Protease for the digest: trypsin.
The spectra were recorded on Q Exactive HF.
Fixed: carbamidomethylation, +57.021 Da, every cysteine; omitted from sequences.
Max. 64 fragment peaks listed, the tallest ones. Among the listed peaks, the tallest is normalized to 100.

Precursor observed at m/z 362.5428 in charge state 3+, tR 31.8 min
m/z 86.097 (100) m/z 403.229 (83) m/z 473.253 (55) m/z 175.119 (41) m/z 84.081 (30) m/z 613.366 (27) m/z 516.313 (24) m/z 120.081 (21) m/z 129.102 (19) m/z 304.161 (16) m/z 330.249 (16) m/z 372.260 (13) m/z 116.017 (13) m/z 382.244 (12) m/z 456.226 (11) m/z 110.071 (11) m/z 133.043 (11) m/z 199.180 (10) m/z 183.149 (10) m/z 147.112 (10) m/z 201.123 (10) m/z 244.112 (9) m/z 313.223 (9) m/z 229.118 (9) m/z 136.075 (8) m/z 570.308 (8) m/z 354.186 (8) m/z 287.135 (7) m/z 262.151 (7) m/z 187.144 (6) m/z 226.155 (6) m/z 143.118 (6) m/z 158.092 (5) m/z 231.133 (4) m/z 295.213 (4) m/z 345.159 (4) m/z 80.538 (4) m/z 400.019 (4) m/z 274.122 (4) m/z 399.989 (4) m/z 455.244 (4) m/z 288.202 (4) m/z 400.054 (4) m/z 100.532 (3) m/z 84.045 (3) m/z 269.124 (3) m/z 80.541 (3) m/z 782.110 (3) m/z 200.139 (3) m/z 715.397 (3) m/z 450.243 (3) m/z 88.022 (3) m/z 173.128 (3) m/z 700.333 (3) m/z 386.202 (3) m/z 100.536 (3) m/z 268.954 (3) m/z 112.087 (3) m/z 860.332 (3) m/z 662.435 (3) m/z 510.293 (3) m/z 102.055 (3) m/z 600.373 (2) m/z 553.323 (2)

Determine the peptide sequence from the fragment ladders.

The 3+ precursor ion, m/z 362.5428, has neutral mass 1084.607 Da.

Beginning at water plus a proton (19.018), read the y ions from the C-terminus:
y1 175.119: +156.101 = R
y2 304.161: +129.042 = E
y3 403.229: +99.068 = V
y4 516.313: +113.084 = L/I
y5 613.366: +97.053 = P
Step from the final y ion to the whole peptide (MH+): 472.25 = an unresolved gap

From the N-terminus, the b series, with one proton (1.007) as its origin:
b2 200.139: +199.132 = possibly A + K
b3 313.223: +113.084 = L/I
b4 473.253: +160.030 = C(+57.02)
b5 570.308: +97.055 = P

Combined: [199.132 Da]LCPLVER. These steps give only the mass of each gap. Mass does not tell L from I, so L stands for either.

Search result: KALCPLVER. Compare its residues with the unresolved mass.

199.132 = KA (calculated 199.132)
Peptide mass: 1084.606 Da (calculated).

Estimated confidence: 0.99
Annotated peaks:
84.05	imm. E-H2O
84.08	imm. K-NH3
86.10	imm. L/I
102.06	imm. E
112.09	imm. R-NH3
133.04	imm. C(cam)
158.09	y1-NH3
175.12	y1
200.14	b2
201.12	internal VE-CO
229.12	internal VE
274.12	internal LC
287.14	y2-NH3
295.21	b3-H2O
304.16	y2
313.22	b3
345.16	internal ALC
386.20	y3-NH3
403.23	y3
455.24	b4-H2O
456.23	b4-NH3
473.25	b4
516.31	y4
570.31	b5
613.37	y5